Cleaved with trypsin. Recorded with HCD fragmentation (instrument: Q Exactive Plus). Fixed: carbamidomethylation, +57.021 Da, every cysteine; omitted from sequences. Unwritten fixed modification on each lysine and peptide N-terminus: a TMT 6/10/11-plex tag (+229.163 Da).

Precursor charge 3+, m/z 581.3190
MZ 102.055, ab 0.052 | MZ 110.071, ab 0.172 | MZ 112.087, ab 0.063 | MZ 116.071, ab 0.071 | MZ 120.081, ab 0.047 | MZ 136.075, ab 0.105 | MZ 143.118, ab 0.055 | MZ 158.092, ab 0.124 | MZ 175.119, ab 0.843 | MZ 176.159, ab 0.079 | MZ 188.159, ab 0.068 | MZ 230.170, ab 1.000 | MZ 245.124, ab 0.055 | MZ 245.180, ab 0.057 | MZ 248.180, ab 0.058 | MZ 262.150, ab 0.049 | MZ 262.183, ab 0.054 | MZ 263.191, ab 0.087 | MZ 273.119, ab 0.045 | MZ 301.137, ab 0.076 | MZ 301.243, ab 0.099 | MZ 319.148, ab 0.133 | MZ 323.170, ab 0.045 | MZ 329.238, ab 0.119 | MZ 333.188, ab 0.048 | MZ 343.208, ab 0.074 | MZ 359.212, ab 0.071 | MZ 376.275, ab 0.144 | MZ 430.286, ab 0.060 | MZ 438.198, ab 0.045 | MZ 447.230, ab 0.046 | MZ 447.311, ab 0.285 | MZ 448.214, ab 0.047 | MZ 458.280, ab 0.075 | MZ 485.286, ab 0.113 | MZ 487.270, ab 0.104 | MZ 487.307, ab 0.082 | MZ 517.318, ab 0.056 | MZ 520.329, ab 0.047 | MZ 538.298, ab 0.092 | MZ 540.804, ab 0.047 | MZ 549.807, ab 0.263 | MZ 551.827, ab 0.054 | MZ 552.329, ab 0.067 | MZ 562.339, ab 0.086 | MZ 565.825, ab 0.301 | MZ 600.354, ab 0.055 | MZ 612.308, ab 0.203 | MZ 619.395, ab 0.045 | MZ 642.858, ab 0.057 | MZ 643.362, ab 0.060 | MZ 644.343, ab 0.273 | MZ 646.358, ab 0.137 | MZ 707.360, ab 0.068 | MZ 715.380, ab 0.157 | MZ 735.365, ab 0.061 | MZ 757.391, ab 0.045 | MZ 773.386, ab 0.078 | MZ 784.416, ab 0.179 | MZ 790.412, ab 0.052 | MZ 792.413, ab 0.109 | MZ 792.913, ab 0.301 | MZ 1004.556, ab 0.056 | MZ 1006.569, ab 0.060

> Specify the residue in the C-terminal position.
It is arginine (R).

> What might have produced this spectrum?
VEADEKPGPADR
Confidence: confident
Could also be: none found

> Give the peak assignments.
imm(E) = 102.06, imm(R-NH3) = 112.09, y1-NH3 = 158.09, y1 = 175.12, tag ion = 230.17, y2-NH3 = 273.12, a1 = 301.24, int PGPA = 323.17, b1 = 329.24, a2 = 430.29, int PGPAD = 438.20, b2 = 458.28, y7++ = 485.29, y8-H2O++ = 540.80, y8++ = 549.81, b6++ = 565.83, y6 = 612.31, b8++ = 642.86, b8++ M+1 = 643.36, b4 = 644.34, y11++ = 707.36, b5 = 773.39, b11++ = 784.42

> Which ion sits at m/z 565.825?
m/z 565.825, ion b6++, the first 6 residues (VEADEK), charge 2+.

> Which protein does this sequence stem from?
Isoform 5 of Rho guanine nucleotide exchange factor 1 (Arhgef1, Q61210-5), residues 287 to 298.

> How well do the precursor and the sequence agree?
Since the calculated m/z is 581.3210, the error works out to -3.5 ppm.